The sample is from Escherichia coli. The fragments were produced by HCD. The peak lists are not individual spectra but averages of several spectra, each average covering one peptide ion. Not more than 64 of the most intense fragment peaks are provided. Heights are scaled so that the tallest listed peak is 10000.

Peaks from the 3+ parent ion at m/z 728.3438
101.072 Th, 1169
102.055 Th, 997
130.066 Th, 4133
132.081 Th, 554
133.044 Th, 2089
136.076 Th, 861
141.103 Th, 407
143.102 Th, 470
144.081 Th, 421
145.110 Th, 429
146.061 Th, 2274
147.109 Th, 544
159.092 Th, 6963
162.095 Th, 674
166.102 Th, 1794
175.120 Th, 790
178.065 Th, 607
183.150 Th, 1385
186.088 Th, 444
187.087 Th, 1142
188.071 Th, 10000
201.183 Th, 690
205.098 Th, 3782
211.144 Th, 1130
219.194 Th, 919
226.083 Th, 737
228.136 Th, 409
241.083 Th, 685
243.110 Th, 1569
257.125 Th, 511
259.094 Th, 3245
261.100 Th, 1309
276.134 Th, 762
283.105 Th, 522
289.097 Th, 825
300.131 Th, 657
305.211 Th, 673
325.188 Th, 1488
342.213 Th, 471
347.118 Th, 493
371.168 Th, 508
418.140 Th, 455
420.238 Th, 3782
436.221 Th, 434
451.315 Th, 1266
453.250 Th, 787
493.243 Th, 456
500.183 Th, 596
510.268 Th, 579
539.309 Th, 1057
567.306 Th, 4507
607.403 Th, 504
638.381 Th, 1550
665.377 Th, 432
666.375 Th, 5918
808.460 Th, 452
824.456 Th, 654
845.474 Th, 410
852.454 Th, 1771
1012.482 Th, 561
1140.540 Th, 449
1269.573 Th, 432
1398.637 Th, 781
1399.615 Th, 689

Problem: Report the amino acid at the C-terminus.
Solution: Tryptophan (W).

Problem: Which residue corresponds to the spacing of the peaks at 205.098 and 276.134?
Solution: It works out to 71.036, which fits alanine (A) (residue mass 71.037).

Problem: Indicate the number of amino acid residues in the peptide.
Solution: A total of 15 residues.

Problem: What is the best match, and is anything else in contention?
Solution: (itraq8)-DFVWC(cam)QEEPLNQGAW
Confidence: 0.99

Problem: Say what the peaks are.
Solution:
  205.098 y1 +W
  276.134 y2 +A
  420.238 b1 +(itraq8)-D
  567.306 b2 +F
  666.375 b3 +V
  852.454 b4 +W
  1012.482 b5 +C(cam)
  1140.540 b6 +Q
  1269.573 b7 +E
  1398.637 b8 +E
  187.087 y1-H2O
  539.309 a2
  638.381 a3
  824.456 a4
  257.125 int(QGA)
  300.131 int(NQG)
  325.188 int(PLN)
  371.168 int(NQGA)
  418.140 int(C(cam)QE)
  453.250 int(PLNQ)
  510.268 int(PLNQG)
  101.072 imm(Q)
  102.055 imm(E)
  133.044 imm(C(cam))
  159.092 imm(W)
  305.211 cleaved tag

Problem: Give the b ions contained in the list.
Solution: b1, b2, b3, b4, b5, b6, b7 and b8.